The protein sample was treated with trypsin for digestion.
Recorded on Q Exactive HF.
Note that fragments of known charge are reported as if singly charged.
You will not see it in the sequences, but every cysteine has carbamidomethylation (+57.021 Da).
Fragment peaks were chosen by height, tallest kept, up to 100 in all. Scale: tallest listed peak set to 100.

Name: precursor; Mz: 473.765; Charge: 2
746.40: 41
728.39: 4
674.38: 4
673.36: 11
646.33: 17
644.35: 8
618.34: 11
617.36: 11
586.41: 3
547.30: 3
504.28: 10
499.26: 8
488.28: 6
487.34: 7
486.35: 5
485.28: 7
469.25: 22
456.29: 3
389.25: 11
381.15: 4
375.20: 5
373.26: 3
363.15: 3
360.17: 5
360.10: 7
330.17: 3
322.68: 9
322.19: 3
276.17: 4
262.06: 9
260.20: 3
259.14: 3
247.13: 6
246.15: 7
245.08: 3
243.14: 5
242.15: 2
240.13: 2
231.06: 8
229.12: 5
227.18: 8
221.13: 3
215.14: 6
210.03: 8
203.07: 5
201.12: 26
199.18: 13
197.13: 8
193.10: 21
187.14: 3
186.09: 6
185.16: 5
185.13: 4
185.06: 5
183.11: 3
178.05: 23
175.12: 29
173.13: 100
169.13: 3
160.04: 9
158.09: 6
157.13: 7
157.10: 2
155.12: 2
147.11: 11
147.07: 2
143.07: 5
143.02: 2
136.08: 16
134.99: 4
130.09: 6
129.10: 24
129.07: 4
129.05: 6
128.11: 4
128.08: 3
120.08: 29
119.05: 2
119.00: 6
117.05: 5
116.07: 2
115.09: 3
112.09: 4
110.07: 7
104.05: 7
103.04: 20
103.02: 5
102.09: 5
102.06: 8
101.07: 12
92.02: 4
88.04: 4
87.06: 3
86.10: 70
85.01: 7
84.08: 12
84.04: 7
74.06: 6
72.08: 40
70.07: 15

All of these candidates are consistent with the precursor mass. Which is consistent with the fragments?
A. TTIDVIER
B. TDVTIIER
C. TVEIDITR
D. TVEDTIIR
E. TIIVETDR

C = TVEIDITR. Totals of matched b and y ions: 1 for A, 1 for B, 8 for C, 5 for D and 2 for E.

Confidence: confident, 99%
Peaks accounted for: 72.08 [Imm-V] | 74.06 [a1] | 84.04 [Imm-E-H2O] | 86.10 [Imm-L/I] | 88.04 [Imm-D] | 102.06 [Imm-E] | 112.09 [Imm-R-NH3] | 158.09 [y1-NH3] | 173.13 [a2] | 175.12 [y1] | 183.11 [b2-H2O] | 201.12 [b2] | 259.14 [y2-NH3] | 276.17 [y2] | 330.17 [b3] | 389.25 [y3] | 504.28 [y4] | 617.36 [y5] | 728.39 [y6-H2O] | 746.40 [y6]